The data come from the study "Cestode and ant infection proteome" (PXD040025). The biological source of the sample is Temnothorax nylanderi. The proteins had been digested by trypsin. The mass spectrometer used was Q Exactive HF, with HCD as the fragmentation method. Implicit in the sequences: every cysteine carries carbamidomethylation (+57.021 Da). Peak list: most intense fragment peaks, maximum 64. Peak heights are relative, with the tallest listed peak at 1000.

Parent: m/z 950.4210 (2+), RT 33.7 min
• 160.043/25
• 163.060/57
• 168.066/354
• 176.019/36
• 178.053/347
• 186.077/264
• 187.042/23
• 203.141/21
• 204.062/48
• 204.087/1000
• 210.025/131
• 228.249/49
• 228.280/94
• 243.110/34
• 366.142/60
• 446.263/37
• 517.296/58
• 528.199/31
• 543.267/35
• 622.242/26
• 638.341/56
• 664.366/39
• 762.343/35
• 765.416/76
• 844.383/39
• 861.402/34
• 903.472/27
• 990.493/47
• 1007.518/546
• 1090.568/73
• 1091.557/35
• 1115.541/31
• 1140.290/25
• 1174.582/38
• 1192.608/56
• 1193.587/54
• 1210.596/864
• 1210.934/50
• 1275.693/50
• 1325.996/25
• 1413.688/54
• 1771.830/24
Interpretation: N(HexNAc2Hex3)QTFAEAVK, high, 90%
Formula: C78H126N14O40; Calculated monoisotopic mass: 1898.8256 Da; Precursor mass error: +1.0 ppm; Order not shown by the fragments: N1-Q2, E6-A7
Peaks accounted for: 168.066 ox HexNAc-2H2O, 186.077 ox HexNAc-H2O, 204.087 ox HexNAc, 243.110 b2, 366.142 ox HexHexNAc, 446.263 y4, 517.296 y5, 528.199 ox Hex2HexNAc, 664.366 y6, 762.343 b7, 765.416 y7, 844.383 b8-NH3, 861.402 b8, 1007.518 Y0, 1210.596 Y1, 1413.688 Y2